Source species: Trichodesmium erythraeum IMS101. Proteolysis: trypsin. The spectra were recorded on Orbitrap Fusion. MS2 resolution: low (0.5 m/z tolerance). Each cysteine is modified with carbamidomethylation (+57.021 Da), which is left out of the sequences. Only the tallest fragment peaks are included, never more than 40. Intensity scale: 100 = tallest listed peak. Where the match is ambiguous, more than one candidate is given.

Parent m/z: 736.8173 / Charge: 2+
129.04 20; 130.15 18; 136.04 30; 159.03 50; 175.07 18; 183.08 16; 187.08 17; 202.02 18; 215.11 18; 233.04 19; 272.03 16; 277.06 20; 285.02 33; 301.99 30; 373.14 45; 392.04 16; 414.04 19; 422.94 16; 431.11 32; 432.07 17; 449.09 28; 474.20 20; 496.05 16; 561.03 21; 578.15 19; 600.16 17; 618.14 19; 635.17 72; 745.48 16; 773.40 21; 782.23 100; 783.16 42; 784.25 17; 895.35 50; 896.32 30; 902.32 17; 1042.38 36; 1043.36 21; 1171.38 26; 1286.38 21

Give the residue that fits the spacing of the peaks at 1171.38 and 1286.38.
The gap equals 115.00 and corresponds to aspartate (D), which has a residue mass of 115.03.

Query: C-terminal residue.
Arginine, i.e. R.

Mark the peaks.
y1 175.07
b2 301.99
y3 392.04
b3-17 414.04
b3 431.11
y4 449.09
y5-17 or b4-17 561.03
b4 or y5 578.15
y6-17 618.14
y6 635.17
y7 782.23
y7 M+1 783.16
y8 895.35
y8 M+1 896.32
y9 1042.38
y9 M+1 1043.36
y10 1171.38
y11 1286.38

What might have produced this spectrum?
* WDEFLFGEGGCR - near certain, 99%

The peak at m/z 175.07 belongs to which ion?
The peak at m/z 175.07 is y1: the last residue (R), charge 1+.

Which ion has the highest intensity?
The ion observed at m/z 782.23 is y7. It represents the last 7 residues (FGEGGCR), charge 1+.

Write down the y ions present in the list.
y1, y3, y4, y6, y7, y8, y9, y10 and y11.

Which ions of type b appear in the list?
b2 and b3.